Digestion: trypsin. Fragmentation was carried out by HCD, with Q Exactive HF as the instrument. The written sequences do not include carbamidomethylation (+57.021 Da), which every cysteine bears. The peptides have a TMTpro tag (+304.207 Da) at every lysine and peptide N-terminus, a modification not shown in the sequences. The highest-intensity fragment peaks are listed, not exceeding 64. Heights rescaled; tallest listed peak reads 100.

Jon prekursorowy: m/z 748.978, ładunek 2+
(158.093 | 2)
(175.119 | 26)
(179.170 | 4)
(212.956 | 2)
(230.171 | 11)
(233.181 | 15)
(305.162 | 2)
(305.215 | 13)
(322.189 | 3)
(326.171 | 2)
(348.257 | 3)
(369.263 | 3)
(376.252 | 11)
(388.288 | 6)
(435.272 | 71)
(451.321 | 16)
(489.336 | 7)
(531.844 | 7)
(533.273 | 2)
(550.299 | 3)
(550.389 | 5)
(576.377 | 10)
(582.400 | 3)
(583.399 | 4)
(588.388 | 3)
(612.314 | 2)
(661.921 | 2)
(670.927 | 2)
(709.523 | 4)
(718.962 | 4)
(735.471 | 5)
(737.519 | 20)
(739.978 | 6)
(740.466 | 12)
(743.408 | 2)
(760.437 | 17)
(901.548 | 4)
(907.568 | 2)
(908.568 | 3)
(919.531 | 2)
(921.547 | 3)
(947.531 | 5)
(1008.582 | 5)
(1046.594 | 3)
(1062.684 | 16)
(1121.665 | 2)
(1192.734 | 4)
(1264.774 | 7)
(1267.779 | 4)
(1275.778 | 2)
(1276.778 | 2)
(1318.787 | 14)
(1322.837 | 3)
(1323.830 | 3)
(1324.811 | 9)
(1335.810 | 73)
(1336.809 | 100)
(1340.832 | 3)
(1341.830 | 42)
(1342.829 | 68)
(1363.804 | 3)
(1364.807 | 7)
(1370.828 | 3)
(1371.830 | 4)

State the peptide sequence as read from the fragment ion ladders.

Precursor neutral mass is 1495.941 Da (m/z 748.978, charge state 2+).

y series, C-terminal end first, starting from the mass of water plus a proton (19.018):
y1 175.119: +156.101 = R
y2 322.189: +147.070 = F
y3 435.272: +113.083 = L/I
y4 550.299: +115.027 = D
y6 760.437: +210.138 = a gap that may be L/I + P (this step gives no order)
The last y ion falls 736.51 short of MH+, which corresponds to K(+304.21) with the terminal +304.21

b series read N-terminus first; origin at a proton (1.007):
b1 737.519: +736.512 = K(+304.21) with the terminal +304.21
b ion 1062.684: +325.165 = residues not identified by this step
b ion 1322.837: +260.153 = a gap that may be F + L/I (this step gives no order)
From the final b ion to the full peptide (MH+, water subtracted): 156.10 = R

Partial sequence: K[210.138 Da]DLFR. L stands for leucine or isoleucine, which have the same mass.

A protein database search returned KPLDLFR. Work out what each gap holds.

PL accounts for the 210.138 gap (calc. 210.137).
Its calculated mass is 1495.937 Da, and the precursor gives 1495.941.

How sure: high
Peak identities:
435.272 y3
175.119 y1
737.519 b1
760.437 y6
1062.684 b4
305.215 whole tag
740.466 parent-17^2+
531.844 b4^2+
739.978 parent-18^2+
709.523 a1
588.388 b5^2+
1323.830 b6 isotope
1322.837 b6
550.299 y4
322.189 y2
533.273 y4-17
326.171 internal-PLD
158.093 y1-17
661.921 b6^2+
305.162 y2-17
743.408 y6-17